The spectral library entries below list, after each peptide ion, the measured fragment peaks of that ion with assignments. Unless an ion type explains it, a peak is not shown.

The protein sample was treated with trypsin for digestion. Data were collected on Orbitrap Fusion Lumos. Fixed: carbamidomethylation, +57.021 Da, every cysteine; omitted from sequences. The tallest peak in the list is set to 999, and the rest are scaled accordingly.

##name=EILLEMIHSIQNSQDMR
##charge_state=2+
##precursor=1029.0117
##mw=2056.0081
#mass/charge;relative abundance;Ion
110.07;106;imm H
175.12;78;y1
199.18;51;IL-CO internal
215.14;251;a2
225.10;43;HS internal
225.12;44;b2-H2O
227.18;101;IL internal
243.13;430;b2
251.15;27;IH internal
261.09;22;EM internal
289.13;23;y2-NH3
306.16;540;y2
338.21;120;b3-H2O
356.22;404;b3
374.17;96;LEM internal
421.19;22;y3
441.31;26;a4
451.29;59;b4-H2O
469.30;100;b4
487.26;70;LLEM internal
549.24;24;y4
570.35;28;a5
598.35;177;b5
701.39;28;a6
729.38;141;b6
733.29;33;y6-NH3
750.32;95;y6
842.47;25;b7
861.35;53;y7-NH3
878.38;195;y7
907.95;24;y15^2
979.52;42;b8
991.46;214;y8
1048.54;42;b9-H2O
1060.48;22;y9-H2O
1061.47;49;y9-NH3
1066.56;22;b9
1078.49;660;y9
1197.54;46;y10-H2O
1198.53;120;y10-NH3
1215.55;999;y10
1310.61;28;y11-H2O
1328.63;316;y11
1459.68;253;y12
1588.72;192;y13
1701.80;75;y14
2057.02;178;parent
//
Est. probability: 0.99

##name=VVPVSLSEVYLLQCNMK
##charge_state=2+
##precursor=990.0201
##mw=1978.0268
#mass/charge;relative abundance;Ion
101.07;222;imm Q
129.10;221;y1-H2O
147.11;236;y1
171.15;336;a2
199.14;297;b2
266.15;623;PVS-H2O internal
278.15;181;y2
284.16;999;PVS internal
392.19;243;y3
397.24;272;PVSL internal
552.23;436;y4
663.25;281;y5-NH3
680.28;466;y5
793.36;965;y6
889.41;158;y7-NH3
906.46;589;y7
1069.51;808;y8
1168.58;455;y9
1297.64;184;y10
1384.66;403;y11
1497.74;191;y12
1584.76;230;y13
//
Est. probability: 0.99

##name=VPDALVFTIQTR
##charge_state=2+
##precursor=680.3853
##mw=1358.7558
#mass/charge;relative abundance;Ion
120.08;16;imm F
169.13;79;a2
175.12;51;y1
185.09;42;PD-CO internal
185.13;13;AL internal
185.16;32;LV-CO internal
187.07;11;DA internal
197.13;52;b2
213.09;219;PD internal
213.16;33;LV internal
230.11;10;QT internal
276.17;33;y2
284.12;488;PDA internal
284.20;23;ALV internal
294.15;11;b3-H2O
300.15;33;DAL internal
312.15;113;b3
355.20;79;a4
383.19;154;b4
387.20;22;y3-NH3
397.21;322;PDAL internal
404.22;55;y3
468.28;205;a5
478.27;15;b5-H2O
496.28;205;b5
500.29;12;y4-NH3
517.31;80;y4
567.35;23;a6
595.34;34;b6
618.36;248;y5
643.34;28;PDALVF internal
747.41;14;y6-H2O
748.40;24;y6-NH3
765.42;999;y6
846.48;13;y7-H2O
847.47;12;y7-NH3
864.49;876;y7
977.58;371;y8
1048.61;267;y9
1163.64;429;y10
1260.69;217;y11
1359.76;36;parent
//
Est. probability: 0.99

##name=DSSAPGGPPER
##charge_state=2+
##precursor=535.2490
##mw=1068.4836
#mass/charge;relative abundance;Ion
155.08;15;PG internal
175.07;37;a2
175.12;26;y1
185.06;16;b2-H2O
203.07;37;b2
212.10;14;PGG internal
272.09;177;b3-H2O
290.10;28;b3
343.12;77;b4-H2O
498.27;51;y4
555.29;52;y5
612.31;136;y6
692.34;23;y7-NH3
709.36;999;y7
780.40;52;y8
867.43;46;y9
//
Est. probability: 0.99